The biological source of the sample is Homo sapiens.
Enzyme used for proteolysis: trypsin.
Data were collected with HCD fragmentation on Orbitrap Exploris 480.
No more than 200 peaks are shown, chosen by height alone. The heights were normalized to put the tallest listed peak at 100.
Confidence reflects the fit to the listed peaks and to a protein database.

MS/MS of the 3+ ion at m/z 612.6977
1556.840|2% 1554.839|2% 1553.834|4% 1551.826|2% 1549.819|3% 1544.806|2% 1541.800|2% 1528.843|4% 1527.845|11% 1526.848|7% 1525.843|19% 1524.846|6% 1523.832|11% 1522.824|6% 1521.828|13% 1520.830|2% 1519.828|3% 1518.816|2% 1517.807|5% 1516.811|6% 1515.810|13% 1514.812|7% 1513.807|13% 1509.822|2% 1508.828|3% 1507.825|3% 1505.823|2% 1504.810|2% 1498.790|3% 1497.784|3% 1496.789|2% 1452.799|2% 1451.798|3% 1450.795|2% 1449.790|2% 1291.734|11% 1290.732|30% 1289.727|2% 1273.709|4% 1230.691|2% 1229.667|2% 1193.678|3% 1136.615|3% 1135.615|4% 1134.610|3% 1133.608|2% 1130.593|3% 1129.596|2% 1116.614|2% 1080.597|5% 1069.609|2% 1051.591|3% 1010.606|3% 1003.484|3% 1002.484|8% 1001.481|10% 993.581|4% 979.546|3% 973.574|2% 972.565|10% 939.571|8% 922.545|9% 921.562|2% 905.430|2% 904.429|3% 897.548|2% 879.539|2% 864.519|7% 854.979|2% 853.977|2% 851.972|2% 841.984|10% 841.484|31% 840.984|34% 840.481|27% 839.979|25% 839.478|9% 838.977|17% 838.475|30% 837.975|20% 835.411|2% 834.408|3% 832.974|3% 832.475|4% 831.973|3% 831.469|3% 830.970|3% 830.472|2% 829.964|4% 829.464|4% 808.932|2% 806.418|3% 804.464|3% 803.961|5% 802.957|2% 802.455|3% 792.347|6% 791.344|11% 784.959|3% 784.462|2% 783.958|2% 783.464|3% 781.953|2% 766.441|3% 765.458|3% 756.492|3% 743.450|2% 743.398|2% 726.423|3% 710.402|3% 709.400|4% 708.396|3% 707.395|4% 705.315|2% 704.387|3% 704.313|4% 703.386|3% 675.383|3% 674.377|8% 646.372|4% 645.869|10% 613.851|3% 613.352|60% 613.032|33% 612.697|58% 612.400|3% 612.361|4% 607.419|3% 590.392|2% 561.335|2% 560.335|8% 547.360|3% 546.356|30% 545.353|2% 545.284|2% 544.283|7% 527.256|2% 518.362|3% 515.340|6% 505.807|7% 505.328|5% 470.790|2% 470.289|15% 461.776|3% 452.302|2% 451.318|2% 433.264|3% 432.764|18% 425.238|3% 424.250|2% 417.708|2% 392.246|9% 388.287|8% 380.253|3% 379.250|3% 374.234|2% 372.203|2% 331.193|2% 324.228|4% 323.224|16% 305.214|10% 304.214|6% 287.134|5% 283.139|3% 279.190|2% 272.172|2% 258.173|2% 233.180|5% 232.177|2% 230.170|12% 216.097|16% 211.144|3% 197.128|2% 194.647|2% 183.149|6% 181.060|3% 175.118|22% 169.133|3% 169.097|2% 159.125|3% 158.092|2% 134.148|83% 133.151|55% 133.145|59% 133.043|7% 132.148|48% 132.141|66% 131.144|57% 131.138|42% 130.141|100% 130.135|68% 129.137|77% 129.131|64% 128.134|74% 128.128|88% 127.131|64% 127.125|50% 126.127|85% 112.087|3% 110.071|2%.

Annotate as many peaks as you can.
y1 (175.118), y2 (607.419), y2^2 (304.214), y4 (864.519), y4^2 (432.764), y5 (979.546), y6 (1080.597), y7 (1193.678), y8 (1290.732), y8^2 (645.869), b2 (546.356), b4 (756.492), b6 (972.565), b8 (1229.667), y1-17 (158.092), y2-17 (590.392), y4-17^2 (424.250), y8-17 (1273.709), a2 (518.362), prec^3 (612.697), Imm-R-17 (112.087), cleaved tag (305.214), reporter (126.127), reporter (127.125), reporter (127.131), reporter (128.128), reporter (128.134), reporter (129.131), reporter (129.137), reporter (130.135), reporter (130.141), reporter (131.138), reporter (131.144), reporter (132.141), reporter (132.148), reporter (133.145), reporter (133.151), reporter (134.148), y4^2+i (433.264), b2+i (547.360), prec^3+i (613.032), y8^2+i (646.372), b6+i (973.574), y8+i (1291.734)

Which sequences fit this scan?
* [+42.0106]-AK[+304.2071]PLTDQEK[+304.2071]R | 99%

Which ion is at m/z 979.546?
The ion at m/z 979.546 is y5, corresponding to the last 5 residues (DQEKR), charge 1+.

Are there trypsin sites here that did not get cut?
1 in total, after K9.

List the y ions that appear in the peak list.
y1, y2, y4, y5, y6, y7 and y8.

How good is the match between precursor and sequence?
The deviation from the calculated m/z of 612.6993 is -2.7 ppm.